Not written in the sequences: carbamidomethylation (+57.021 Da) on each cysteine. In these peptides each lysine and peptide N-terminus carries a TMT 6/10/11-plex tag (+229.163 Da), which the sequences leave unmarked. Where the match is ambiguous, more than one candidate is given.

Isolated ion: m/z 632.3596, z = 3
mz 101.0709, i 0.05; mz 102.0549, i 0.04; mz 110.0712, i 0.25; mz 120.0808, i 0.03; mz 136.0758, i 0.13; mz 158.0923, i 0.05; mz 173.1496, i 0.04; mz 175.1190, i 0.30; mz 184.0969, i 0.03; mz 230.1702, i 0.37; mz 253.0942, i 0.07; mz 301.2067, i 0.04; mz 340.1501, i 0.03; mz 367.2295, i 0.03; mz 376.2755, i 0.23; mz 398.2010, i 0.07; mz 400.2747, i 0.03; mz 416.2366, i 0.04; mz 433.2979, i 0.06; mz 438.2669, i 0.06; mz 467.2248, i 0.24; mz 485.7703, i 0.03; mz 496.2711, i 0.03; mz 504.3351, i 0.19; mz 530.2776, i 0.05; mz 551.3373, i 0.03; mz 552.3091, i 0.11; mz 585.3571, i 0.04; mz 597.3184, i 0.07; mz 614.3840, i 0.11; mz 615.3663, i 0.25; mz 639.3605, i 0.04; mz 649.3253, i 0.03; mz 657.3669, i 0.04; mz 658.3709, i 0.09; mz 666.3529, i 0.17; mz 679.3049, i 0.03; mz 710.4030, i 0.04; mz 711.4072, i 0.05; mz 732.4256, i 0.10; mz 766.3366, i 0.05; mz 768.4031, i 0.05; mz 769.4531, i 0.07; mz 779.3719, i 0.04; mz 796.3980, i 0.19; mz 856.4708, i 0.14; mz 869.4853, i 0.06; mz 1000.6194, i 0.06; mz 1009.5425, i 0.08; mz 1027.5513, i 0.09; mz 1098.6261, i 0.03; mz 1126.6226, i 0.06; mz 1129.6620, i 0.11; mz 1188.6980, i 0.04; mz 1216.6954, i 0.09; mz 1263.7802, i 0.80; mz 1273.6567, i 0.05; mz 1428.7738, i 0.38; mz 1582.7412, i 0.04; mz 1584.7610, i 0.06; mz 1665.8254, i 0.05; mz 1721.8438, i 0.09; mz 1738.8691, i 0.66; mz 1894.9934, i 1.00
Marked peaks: 101.0709 is Imm-Q, 110.0712 is Imm-H, 120.0808 is Imm-F, 230.1702 is intact tag, 301.2067 is b1, 376.2755 is y1, 400.2747 is b2, 433.2979 is y2, 485.7703 is b7(2+), 504.3351 is y3, 585.3571 is b4, 614.3840 is y4-H2O, 615.3663 is y4-NH3, 732.4256 is b5, 769.4531 is y5, 869.4853 is b6, 1009.5425 is b8-H2O, 1027.5513 is b8, 1098.6261 is a9, 1126.6226 is b9
Ranked matches:
* AVQGFHTGVHQAGK, secure, 99%
Formula: C79[13C]8H137N23[15N]2O22
Calculated monoisotopic mass: 1894.0579 Da
Mass error: -0.5 ppm
Explained intensity: 27%
Bonds covered: 11 of 13
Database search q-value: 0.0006
Taxon: Homo sapiens
Precursor neutral mass: 1894.057 Da
Residues whose order the peaks leave open: Q3-G4, H10-Q11

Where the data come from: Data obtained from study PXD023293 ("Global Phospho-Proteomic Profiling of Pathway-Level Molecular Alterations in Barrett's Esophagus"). Origin (species): Homo sapiens. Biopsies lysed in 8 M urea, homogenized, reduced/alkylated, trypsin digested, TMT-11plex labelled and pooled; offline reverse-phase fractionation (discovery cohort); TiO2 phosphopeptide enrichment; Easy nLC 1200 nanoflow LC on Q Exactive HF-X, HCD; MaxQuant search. Experimental condition: material: esophageal biopsy; multiplexed: Barrett's esophagus, paired adjacent normal and non-Barrett's control biopsies. Cleaved with trypsin. The instrument in this experiment was Q Exactive HF-X. Fragments with a clear isotope pattern were recalculated as singly charged ions.